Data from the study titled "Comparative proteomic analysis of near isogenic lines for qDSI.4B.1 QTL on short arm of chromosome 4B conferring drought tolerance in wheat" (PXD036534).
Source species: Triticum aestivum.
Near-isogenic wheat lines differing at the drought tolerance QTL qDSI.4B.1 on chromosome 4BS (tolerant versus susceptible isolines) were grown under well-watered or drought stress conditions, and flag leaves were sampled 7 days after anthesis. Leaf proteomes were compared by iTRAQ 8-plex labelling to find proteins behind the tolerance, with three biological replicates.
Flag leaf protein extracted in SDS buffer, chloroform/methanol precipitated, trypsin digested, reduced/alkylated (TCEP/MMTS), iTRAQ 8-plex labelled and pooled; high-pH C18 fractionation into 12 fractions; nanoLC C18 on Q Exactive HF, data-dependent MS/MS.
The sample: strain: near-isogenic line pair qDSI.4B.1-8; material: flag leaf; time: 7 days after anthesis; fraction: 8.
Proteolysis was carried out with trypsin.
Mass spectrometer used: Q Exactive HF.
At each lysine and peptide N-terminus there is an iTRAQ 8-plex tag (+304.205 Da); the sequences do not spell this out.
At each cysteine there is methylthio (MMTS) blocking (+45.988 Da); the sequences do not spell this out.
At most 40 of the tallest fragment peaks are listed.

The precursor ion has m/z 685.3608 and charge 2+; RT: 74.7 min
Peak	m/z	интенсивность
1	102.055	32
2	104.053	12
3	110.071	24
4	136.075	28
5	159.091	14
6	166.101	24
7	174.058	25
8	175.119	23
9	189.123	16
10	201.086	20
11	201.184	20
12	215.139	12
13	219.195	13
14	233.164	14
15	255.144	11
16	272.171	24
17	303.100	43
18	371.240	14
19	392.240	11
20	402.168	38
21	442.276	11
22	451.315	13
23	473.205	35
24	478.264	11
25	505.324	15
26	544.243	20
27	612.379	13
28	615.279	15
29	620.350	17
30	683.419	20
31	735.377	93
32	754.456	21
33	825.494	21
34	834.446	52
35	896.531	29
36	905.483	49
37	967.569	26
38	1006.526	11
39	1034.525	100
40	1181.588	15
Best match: SLDDVAEFLG
Chance of being right: 99%
Close rivals: nothing close
Modifications: only the fixed ones
Formula: C54[13C]7H96N13[15N]O21
Monoisotopic mass: 1368.7080 Da
Matched intensity: 41%
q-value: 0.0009
Fragment ions: 102.055 immonium E | 189.123 y2+ | 392.240 b1+ | 505.324 b2+ | 620.350 b3+ | 735.377 b4+ | 834.446 b5+ | 905.483 b6+ | 1006.526 a7+ | 1034.525 b7+ | 1181.588 b8+